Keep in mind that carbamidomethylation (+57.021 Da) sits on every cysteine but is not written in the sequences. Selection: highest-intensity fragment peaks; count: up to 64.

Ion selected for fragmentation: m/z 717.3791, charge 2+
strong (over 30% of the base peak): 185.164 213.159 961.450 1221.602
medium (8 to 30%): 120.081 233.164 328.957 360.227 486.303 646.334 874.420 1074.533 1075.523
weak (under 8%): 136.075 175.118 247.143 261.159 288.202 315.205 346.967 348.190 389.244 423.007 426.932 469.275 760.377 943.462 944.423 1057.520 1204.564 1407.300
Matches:
#1 LVFISNNCPTIR: confident, 99%
Calculated monoisotopic mass: 1432.7497 Da
Precursor error: -4.2 ppm
Matched intensity: 90%
Cleavages seen: 9 of 11
Observed mass: 1432.744 Da
Stretches of unproven order: L1-V2, P9-T10
Fragment annotation: 175.12 is y1, 288.20 is y2, 486.30 is y4, 646.33 is y5, 760.38 is y6, 874.42 is y7, 961.45 is y8, 1074.53 is y9, 1221.60 is y10, 213.16 is b2, 360.23 is b3, 469.28 is y4-17, 944.42 is y8-17, 1204.56 is y10-17, 185.16 is a2, 233.16 is int FI-28, 247.14 is int VF, 261.16 is int FI, 348.19 is int FIS, 120.08 is Imm-F

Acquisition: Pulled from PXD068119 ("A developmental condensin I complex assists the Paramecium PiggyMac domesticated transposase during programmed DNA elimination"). Organism: Paramecium tetraurelia. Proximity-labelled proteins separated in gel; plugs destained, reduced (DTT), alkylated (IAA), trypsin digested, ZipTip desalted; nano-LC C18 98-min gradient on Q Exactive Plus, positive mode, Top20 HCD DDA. Digested with trypsin.